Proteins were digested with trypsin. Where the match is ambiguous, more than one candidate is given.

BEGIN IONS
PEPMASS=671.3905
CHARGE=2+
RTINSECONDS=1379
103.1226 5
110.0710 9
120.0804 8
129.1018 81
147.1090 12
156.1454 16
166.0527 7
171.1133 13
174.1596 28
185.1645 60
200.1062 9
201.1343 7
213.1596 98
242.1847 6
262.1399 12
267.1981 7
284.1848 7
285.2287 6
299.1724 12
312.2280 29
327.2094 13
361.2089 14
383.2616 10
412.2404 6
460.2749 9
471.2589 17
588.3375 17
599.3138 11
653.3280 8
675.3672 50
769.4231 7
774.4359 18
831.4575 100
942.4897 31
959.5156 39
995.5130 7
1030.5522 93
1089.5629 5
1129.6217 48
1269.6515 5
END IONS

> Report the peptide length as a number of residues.
Its length is 14 residues.

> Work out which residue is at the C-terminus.
K = lysine.

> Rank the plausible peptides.
VLVAQGVSGAVVDK
P(correct): 0.99
Competing matches: none

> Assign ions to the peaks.
129.1018 [y1-18] | 171.1133 [VA internal] | 185.1645 [a2] | 213.1596 [b2] | 262.1399 [y2] | 299.1724 [VAQ internal] | 312.2280 [b3] | 361.2089 [y3] | 383.2616 [b4] | 460.2749 [y4] | 471.2589 [y10-18^2] | 588.3375 [y6] | 675.3672 [y7] | 774.4359 [y8] | 831.4575 [y9] | 942.4897 [y10-17] | 959.5156 [y10] | 1030.5522 [y11] | 1129.6217 [y12]

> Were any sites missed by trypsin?
No missed sites.

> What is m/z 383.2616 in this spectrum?
For m/z 383.2616, the assignment is b4: the first 4 residues (VLVA), charge 1+.

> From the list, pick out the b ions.
b2, b3 and b4.